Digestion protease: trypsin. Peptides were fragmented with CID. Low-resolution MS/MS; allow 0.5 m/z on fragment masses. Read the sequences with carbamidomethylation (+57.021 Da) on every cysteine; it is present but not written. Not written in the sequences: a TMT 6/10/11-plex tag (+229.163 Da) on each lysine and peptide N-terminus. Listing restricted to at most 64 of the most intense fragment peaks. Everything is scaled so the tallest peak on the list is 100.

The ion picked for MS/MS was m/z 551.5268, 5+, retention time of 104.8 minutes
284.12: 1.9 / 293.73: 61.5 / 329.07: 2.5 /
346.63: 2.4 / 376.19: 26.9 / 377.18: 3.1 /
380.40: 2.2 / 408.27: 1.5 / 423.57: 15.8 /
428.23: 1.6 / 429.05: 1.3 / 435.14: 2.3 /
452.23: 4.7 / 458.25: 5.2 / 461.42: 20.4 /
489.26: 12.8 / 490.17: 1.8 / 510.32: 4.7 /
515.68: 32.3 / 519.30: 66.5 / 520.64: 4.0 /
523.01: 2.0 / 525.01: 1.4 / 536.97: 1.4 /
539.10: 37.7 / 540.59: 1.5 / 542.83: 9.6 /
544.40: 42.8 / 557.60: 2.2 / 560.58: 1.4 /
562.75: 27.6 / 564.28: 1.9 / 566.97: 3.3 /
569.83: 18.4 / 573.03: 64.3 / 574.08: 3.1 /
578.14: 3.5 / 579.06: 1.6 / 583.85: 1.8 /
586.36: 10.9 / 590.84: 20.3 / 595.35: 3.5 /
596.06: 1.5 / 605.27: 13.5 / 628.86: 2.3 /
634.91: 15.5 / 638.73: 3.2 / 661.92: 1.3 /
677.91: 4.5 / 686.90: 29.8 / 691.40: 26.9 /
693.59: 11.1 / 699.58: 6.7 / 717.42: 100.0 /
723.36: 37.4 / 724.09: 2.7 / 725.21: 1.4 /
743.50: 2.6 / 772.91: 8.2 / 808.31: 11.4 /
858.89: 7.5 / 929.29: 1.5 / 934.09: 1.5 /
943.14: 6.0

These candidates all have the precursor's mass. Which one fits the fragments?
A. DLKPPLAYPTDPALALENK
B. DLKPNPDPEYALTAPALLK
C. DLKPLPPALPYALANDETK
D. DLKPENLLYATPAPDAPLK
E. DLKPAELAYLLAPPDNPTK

Candidate D. The matched b and y ions number 6 for A, 6 for B, 4 for C, 20 for D and 4 for E.

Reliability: 99%
Explained peaks:
- 376.19: y1
- 489.26: y2
- 586.36: y3
- 293.73: y3(2+)
- 519.30: y8(2+)
- 569.83: y9(2+)
- 605.27: y10(2+)
- 686.90: y11(2+)
- 743.50: y12(2+)
- 458.25: b2
- 634.91: b7(2+)
- 691.40: b8(2+)
- 772.91: b9(2+)
- 808.31: b10(2+)
- 858.89: b11(2+)
- 943.14: b13(2+)
- 377.18: y1+i
- 490.17: y2+i